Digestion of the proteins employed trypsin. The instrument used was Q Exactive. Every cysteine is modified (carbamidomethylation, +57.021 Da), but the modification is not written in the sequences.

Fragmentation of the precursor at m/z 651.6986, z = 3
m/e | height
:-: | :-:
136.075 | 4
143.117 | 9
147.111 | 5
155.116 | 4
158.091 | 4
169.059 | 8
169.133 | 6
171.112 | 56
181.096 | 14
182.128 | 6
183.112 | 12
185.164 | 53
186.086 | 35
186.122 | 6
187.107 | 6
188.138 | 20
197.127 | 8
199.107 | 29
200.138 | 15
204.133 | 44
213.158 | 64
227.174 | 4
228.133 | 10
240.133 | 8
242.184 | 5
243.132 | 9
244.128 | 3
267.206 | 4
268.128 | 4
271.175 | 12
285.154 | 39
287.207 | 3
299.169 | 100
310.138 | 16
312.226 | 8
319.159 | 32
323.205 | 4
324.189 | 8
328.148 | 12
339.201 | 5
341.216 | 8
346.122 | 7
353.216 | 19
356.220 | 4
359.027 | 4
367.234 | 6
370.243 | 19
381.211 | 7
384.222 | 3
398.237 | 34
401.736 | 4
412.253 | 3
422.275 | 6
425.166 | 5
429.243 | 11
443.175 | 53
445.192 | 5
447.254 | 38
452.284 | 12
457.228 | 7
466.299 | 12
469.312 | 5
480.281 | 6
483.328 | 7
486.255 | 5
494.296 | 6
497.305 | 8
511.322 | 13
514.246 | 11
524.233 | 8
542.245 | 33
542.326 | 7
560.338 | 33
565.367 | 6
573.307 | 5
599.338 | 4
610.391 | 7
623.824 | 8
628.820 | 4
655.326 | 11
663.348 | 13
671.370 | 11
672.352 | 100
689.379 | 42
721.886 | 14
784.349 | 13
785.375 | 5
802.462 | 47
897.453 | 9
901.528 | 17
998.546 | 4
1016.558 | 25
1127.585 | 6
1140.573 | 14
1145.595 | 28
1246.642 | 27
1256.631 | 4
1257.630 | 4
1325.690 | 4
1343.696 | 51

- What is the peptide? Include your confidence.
  LGQVLVPTEDVIEIKDGK (0.99)

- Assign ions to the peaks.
  a(2) 143.12
y(1) 147.11
internal GQ-CO 158.09
internal VP-CO 169.13
b(2) 171.11
internal PT-H2O 181.10
internal VL-CO 185.16
internal GQ 186.09
y(2)-H2O 186.12
y(2)-NH3 187.11
internal VP 197.13
internal PT 199.11
internal QV-CO 200.14
y(2) 204.13
internal VL 213.16
internal QV 228.13
internal IK 242.18
internal IE 243.13
internal KD 244.13
a(3) 271.18
internal GQV 285.15
b(3) 299.17
internal PTE-H2O 310.14
internal VLV 312.23
y(3) 319.16
internal PTE 328.15
internal QVL 341.22
internal TED 346.12
a(4) 370.24
b(4)-NH3 381.21
b(4) 398.24
y(7) 2+ 401.74
y(4)-H2O 429.24
internal PTED 443.18
internal TEDV 445.19
y(4) 447.25
internal EDVI 457.23
a(5) 483.33
internal EIKD 486.26
b(5)-NH3 494.30
b(5) 511.32
internal PTEDV 542.25
y(5)-H2O 542.33
y(5) 560.34
y(10) 2+ 573.31
b(6) 610.39
y(11) 2+ 623.82
internal PTEDVI 655.33
y(12)-H2O 2+ 663.35
y(6)-H2O 671.37
y(12) 2+ 672.35
y(6) 689.38
y(13) 2+ 721.89
y(7) 802.46
y(8) 901.53
y(9)-H2O 998.55
y(9) 1016.56
y(10)-H2O 1127.59
y(10) 1145.60
y(11) 1246.64
y(12)-H2O 1325.69
y(12) 1343.70

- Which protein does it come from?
  Transcription termination/antitermination protein NusG (nusG, A0A0K2G9J3), residues 35 to 52.

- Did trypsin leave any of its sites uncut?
  No cut occurred after K15, so the count is 1.